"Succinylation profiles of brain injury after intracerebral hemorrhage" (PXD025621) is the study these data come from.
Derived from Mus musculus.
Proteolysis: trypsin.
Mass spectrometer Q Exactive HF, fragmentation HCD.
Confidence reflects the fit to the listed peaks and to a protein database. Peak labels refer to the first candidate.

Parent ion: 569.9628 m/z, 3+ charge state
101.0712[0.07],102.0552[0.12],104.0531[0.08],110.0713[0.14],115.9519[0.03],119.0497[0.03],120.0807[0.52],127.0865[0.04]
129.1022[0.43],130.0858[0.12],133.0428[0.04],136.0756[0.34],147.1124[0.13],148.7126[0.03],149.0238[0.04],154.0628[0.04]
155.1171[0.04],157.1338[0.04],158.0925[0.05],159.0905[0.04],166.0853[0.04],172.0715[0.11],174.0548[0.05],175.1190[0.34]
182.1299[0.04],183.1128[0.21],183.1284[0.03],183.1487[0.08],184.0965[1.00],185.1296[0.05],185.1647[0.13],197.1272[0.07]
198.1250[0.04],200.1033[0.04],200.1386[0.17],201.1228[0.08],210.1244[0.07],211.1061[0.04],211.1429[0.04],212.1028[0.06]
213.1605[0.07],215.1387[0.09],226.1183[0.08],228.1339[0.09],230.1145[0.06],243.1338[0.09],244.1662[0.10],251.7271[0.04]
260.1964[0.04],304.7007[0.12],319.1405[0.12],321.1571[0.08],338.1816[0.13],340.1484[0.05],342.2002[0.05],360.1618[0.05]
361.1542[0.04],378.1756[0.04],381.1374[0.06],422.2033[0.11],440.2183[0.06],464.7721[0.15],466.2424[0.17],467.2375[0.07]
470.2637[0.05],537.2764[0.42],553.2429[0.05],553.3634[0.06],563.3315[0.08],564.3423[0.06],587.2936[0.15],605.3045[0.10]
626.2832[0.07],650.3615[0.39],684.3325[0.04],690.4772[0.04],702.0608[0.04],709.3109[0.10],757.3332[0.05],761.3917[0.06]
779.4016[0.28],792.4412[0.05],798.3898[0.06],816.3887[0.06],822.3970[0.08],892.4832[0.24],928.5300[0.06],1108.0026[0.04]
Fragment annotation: 537.2764: y4, 650.3615: y5, 175.1190: y1, 136.0756: Y immonium, 779.4016: y6, 892.4832: y7, 466.2424: y3, 200.1386: a2, 338.1816: y2, 102.0552: E immonium, 228.1339: b2, 104.0531: M immonium, 321.1571: y2-NH3, 101.0712: a1, 210.1244: b2-H2O, 798.3898: b7-H2O, 440.2183: b5-NH3, 230.1145: int. AGT, 212.1028: int. AGT-H2O, 761.3917: y6-H2O, 816.3887: b7, 158.0925: y1-NH3, 361.1542: int. AGTM, 211.1061: b2-NH3
Shortlist:
- QVAGTMK(succ)LELAQYR - confident, 99%
Error: +0.2 ppm
Share of listed intensity explained: 36%
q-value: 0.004
From protein: ATP synthase F(1) complex subunit alpha, mitochondrial (Atp5f1a, Q03265)
Protein's organism: Mus musculus